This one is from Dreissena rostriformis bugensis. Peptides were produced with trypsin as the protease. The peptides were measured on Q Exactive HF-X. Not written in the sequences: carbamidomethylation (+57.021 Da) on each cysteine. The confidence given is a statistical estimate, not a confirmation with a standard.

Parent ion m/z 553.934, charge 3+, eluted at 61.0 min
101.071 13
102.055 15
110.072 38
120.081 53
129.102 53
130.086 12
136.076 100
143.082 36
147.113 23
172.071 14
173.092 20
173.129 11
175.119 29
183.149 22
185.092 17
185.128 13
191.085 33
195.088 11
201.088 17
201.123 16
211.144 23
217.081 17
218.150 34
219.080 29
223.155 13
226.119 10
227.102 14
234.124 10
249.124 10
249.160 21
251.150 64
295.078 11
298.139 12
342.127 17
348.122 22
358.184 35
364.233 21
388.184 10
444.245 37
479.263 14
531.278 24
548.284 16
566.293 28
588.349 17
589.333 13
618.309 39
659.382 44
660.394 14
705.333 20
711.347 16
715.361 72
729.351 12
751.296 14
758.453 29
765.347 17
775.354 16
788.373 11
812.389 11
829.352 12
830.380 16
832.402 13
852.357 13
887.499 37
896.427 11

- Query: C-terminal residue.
  Lysine, K.

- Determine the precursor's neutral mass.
  1658.780 Da. Working: subtract the proton mass 1.00728 from the m/z, then multiply by 3.

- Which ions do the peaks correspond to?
  102.055	immonium E
110.072	immonium H
129.102	y1-H2O
130.086	y1-NH3
136.076	immonium Y
147.113	y1
173.092	int EA-CO
185.092	int PS
201.088	int EA
201.123	y2-NH3
217.081	int TD
218.150	y2
223.155	a2
227.102	int PE
251.150	b2
298.139	int PEA
358.184	y7^2+
364.233	b3
444.245	y4
479.263	b4
531.278	y5
548.284	b5-H2O
566.293	b5
618.309	y6
711.347	b6-H2O
715.361	y7
729.351	b6
765.347	y14-NH3^2+
812.389	b7-H2O

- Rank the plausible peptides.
  LHIDSYTDPSSPEAK [confident]